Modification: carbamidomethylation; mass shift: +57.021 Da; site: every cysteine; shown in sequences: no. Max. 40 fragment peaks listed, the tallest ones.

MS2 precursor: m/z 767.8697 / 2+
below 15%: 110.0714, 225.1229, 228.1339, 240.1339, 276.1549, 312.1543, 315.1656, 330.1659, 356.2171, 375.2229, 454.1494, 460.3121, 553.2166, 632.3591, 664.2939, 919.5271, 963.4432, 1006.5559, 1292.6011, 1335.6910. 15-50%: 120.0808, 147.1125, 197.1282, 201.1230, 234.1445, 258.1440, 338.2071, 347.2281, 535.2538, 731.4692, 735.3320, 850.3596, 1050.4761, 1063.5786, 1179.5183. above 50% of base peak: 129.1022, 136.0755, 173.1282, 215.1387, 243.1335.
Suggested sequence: ELLESLDAECVEK
How sure: almost certain
Close rivals: n/a
Modified residues: only the fixed ones; Elemental formula: C64H107N15O26S; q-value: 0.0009; Precursor neutral mass: 1533.725 Da
Annotated peaks: y1-H2O (129.1022), y1 (147.1125), SL-CO internal (173.1282), SL internal (201.1230), a2 (215.1387), b2-H2O (225.1229), b2 (243.1335), y2-H2O (258.1440), y2 (276.1549), LES-H2O internal (312.1543), LES internal (330.1659), b3-H2O (338.2071), b3 (356.2171), y3 (375.2229), y4 (535.2538), y5 (664.2939), y6 (735.3320), y7 (850.3596), y8 (963.4432), y9 (1050.4761), y10 (1179.5183), y11 (1292.6011)

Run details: Digestion: trypsin. Acquired on Q Exactive HF.